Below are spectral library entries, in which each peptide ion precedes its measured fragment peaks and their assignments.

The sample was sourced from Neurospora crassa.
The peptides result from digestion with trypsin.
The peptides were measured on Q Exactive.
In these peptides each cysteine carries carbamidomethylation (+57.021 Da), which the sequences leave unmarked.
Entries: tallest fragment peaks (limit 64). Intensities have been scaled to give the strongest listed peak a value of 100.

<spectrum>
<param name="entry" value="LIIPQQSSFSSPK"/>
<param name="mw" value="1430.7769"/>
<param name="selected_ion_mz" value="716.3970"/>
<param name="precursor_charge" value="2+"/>
<m_z>101.07 110.07 112.09 115.09 120.08 129.10 130.09 136.08 141.10 147.11 157.10 159.11 175.12 183.15 186.09 187.11 197.13 198.12 199.18 200.14 201.09 215.14 226.12 226.16 227.18 228.14 240.10 243.14 244.13 244.17 255.15 258.11 268.17 272.17 275.14 283.14 297.12 298.21 306.19 314.17 325.19 337.19 354.18 365.19 394.21 418.23 489.24 538.26 546.77 565.30 601.32 652.34 669.39 689.37 718.37 739.36 850.40 867.42 978.46 995.48 1031.49 1033.56 1090.60 1092.53</m_z>
<intensity>8 8 8 15 12 44 4 17 4 11 13 15 17 4 11 9 7 9 100 29 27 8 59 7 100 12 4 11 13 36 27 7 4 10 4 8 6 11 4 14 8 25 12 7 18 8 7 15 22 7 10 10 37 4 15 14 9 22 4 8 9 10 16 44</intensity>
<assignment>"imm. Q" "" "" "" "imm. F" "y1-18" "y1-17" "" "" "y1" "" "" "" "" "" "" "" "internal-PQ-28" "a2" "" "" "" "internal-PQ" "y2-18" "b2" "" "" "" "" "y2" "" "" "" "" "" "" "" "" "" "y3-17" "" "" "internal-PQQ" "" "" "y4" "y9-18^2+" "y10-17^2+" "y10^2+" "y5" "" "y6" "" "" "" "y7" "y8-17" "y8" "y9-17" "y9" "" "" "" "y10"</assignment>
</spectrum>
Confidence: 0.99

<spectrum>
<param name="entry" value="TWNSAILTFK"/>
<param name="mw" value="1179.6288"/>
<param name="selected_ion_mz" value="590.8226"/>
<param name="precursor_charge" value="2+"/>
<m_z>101.07 110.07 120.08 129.07 129.10 130.07 130.09 132.07 132.08 136.08 143.08 144.08 147.11 159.08 159.09 170.06 171.09 171.11 173.13 175.12 184.07 185.13 187.07 187.09 187.15 197.13 199.18 202.08 203.10 207.11 212.10 215.14 221.13 243.11 243.14 245.13 248.16 249.12 255.11 260.14 272.16 273.12 276.17 284.10 288.14 294.18 310.21 358.21 359.19 369.18 376.22 386.21 395.23 414.18 452.21 455.25 490.30 491.24 508.32 621.40 692.43 779.46 876.48 893.51</m_z>
<intensity>7 11 35 61 32 17 14 3 44 11 3 7 28 3 28 9 3 3 3 9 7 3 2 46 3 3 3 18 3 13 3 8 6 3 3 3 7 2 2 100 10 32 3 2 36 28 2 3 3 8 2 17 31 3 2 2 3 3 19 10 4 11 8 23</intensity>
<assignment>"" "" "imm. F" "" "y1-18" "" "y1-17" "" "" "" "" "" "y1" "" "imm. W" "" "" "" "" "" "internal-NS-18" "internal-AI" "" "" "internal-LT-28" "internal-LT-18" "" "internal-NS" "" "" "" "internal-LT" "internal-TF-28" "" "" "" "" "internal-TF" "internal-NSA-18" "a2" "internal-SAI" "internal-NSA" "y2-18" "" "b2" "y2" "" "" "" "" "" "internal-NSAI" "y3" "" "" "" "y4-18" "" "y4" "y5" "y6" "y7" "y8-17" "y8"</assignment>
</spectrum>
Confidence: 0.99

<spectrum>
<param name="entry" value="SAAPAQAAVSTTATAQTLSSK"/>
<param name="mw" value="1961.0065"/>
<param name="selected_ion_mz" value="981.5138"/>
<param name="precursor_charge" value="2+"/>
<m_z>101.07 115.09 129.10 141.10 147.11 159.08 169.10 175.12 186.12 200.10 230.11 234.15 240.13 271.14 297.16 311.17 321.18 327.17 368.19 380.19 398.20 411.24 422.20 434.26 439.23 509.24 526.26 535.31 538.30 579.29 580.28 597.29 608.32 625.33 636.31 646.34 651.34 663.37 668.34 696.35 734.40 735.38 736.39 835.44 852.45 853.44 906.49 907.48 962.50 966.99 967.48 973.00 973.48 1007.53 1108.57 1177.60 1195.62 1294.67 1365.72 1366.70 1391.72 1436.75 1547.78 1749.71</m_z>
<intensity>6 6 13 7 6 17 29 8 15 7 6 5 6 13 100 7 18 6 34 6 4 6 6 5 44 4 5 20 5 8 5 14 5 4 13 5 4 8 5 4 11 15 7 15 29 15 13 5 5 13 5 8 7 15 17 5 39 18 23 7 6 13 5 5</intensity>
<assignment>"imm. Q" "" "y1-18" "internal-AP-28" "y1" "b2" "internal-AP" "" "" "internal-AQ" "b3" "y2" "internal-AAP" "internal-AQA" "internal-PAQ" "internal-AAPA" "y3" "b4" "internal-APAQ" "b5-18" "b5" "" "" "y4" "internal-PAQAA" "b6-17" "b6" "y5" "internal-PAQAAV" "b7-18" "b7-17" "b7" "" "" "" "y6-17" "" "y6" "b8" "" "y7" "" "" "y8" "" "" "y9" "" "" "" "" "p-17^2+" "" "y10" "y11" "y12-18" "y12" "y13" "y14" "" "" "y15" "y16-17" ""</assignment>
</spectrum>
Confidence: 0.99

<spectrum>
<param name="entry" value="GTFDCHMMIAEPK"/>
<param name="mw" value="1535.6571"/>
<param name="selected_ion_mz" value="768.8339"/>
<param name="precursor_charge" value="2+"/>
<m_z>101.11 102.06 110.07 113.07 120.08 129.10 130.09 131.08 136.08 147.11 155.08 159.08 173.13 175.12 185.09 201.09 201.12 209.09 209.13 212.10 226.15 227.14 232.14 235.15 244.17 268.17 269.11 272.16 288.14 298.10 331.20 355.20 394.21 410.28 412.22 423.26 429.14 444.24 497.31 501.30 507.29 525.30 527.32 544.16 557.33 560.18 673.26 675.21 688.37 690.27 713.32 718.26 750.44 773.30 819.41 821.30 822.27 831.30 849.30 956.47 980.35 1064.56 1093.42 1164.45</m_z>
<intensity>2 2 11 2 35 30 11 4 3 26 2 5 4 3 4 2 3 2 4 3 22 2 2 3 100 2 3 2 4 6 12 13 10 6 5 2 3 2 4 4 5 4 4 4 2 4 2 2 4 4 4 6 5 2 6 2 5 3 12 2 9 4 4 4</intensity>
<assignment>"imm. K" "imm. E" "imm. H" "" "imm. F" "y1-18" "y1-17" "a2" "" "y1" "" "b2" "" "" "" "internal-AE" "" "" "" "" "y2-18" "y2-17" "" "" "y2" "" "internal-HM" "" "b3-18" "internal-CH" "" "y3-18" "" "" "" "" "internal-CHM" "y4" "" "" "" "" "" "internal-DCHM" "y5" "internal-CHMM" "" "" "y6" "a6" "" "b6" "" "" "y7" "" "" "b7-18" "b7" "y8" "b8" "" "b9" "b10"</assignment>
</spectrum>
Confidence: 0.99